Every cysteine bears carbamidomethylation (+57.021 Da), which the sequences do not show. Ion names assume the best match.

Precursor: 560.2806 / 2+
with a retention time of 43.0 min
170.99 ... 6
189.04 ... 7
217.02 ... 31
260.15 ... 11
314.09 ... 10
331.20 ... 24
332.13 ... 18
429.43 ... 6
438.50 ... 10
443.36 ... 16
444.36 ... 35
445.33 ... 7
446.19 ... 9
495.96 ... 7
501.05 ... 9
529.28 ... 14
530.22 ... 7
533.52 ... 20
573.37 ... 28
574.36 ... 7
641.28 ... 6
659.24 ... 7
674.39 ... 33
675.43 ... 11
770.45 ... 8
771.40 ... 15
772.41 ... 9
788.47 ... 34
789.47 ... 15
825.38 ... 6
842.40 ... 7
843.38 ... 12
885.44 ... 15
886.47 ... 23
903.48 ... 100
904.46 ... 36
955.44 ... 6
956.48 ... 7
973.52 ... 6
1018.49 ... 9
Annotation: y2 = 260.15, y3 = 331.20, y4 = 444.36, y5 = 573.37, y6 = 674.39, y7 = 788.47, y8 = 903.48, y9 = 1018.49, b2 = 217.02, b3 = 332.13, b4 = 446.19, b9 = 973.52, y7-H2O = 770.45, y8-H2O = 885.44, y8-NH3 = 886.47, y8-H2O^2 = 443.36, b3-H2O = 314.09, b5-H2O = 529.28, b6-NH3 = 659.24, b8-H2O = 842.40, b8-NH3 = 843.38, b9-H2O = 955.44, b9-NH3 = 956.48, a2 = 189.04, y7-NH3 or b7-H2O = 771.40, y4 13C = 445.33, y5 13C = 574.36, y6 13C = 675.43, y7 13C = 789.47, y8 13C = 904.46
Possible identities:
#1 TDDNTELALK | 99%
Chemical formula: C46H78N12O20
Calculated mass: 1118.5455 Da
Matched intensity: 87%
Backbone bonds with an ion: 9 of 9
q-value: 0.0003
Taxon: Mesomycoplasma hyopneumoniae
Neutral mass: 1118.547 Da
Stretches of unproven order: none

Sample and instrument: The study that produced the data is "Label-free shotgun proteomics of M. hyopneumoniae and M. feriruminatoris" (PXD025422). Organisms in this study: Mesomycoplasma hyopneumoniae 232 and Mycoplasma feriruminatoris. Recorded for this sample: strain: 232; material: cells; medium: Hayflick medium without glucose with 0.5% sodium pyruvate; time: 48 h growth. Protein cleavage by trypsin. The fragmentation method was CID, and the measurements were made on LTQ Orbitrap Velos. Fragment tolerance: 0.5 m/z.